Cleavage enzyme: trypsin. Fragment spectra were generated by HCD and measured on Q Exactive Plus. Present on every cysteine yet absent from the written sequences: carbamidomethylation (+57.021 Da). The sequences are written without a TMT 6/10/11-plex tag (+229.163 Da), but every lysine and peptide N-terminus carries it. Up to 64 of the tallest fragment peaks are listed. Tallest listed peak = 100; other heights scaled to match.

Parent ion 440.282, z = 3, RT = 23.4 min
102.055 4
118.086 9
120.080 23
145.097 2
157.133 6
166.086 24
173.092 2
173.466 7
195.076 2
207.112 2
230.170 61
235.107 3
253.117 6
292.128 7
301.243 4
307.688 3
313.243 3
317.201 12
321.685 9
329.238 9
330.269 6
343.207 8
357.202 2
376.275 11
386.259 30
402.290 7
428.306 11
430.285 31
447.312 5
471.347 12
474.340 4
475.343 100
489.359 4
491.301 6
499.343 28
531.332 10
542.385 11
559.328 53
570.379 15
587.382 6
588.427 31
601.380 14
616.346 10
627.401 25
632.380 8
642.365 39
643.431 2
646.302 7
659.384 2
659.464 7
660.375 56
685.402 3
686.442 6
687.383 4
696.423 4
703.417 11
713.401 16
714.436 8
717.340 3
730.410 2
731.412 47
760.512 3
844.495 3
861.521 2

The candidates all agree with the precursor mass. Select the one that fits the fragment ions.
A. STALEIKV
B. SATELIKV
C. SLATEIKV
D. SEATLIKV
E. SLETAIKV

Candidate E. Looking at matched b and y ions, we get 7 for A, 7 for B, 8 for C, 7 for D and 12 for E.

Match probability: 99%
Identified fragments: y1 at 118.086, y2 at 475.343, y3 at 588.427, y4 at 659.464, y5 at 760.512, b1 at 317.201, b2 at 430.285, b3 at 559.328, b4 at 660.375, b5 at 731.412, b6 at 844.495, b7(2+) at 601.380, b4-H2O at 642.365, b5-H2O at 713.401, a2 at 402.290, a3 at 531.332, a4 at 632.380, a5 at 703.417, int(TA-CO) at 145.097, int(TA) at 173.092, int(IK) at 471.347, int(AIK) at 542.385, int(TAIK) at 643.431, Imm-E at 102.055, cleaved tag at 230.170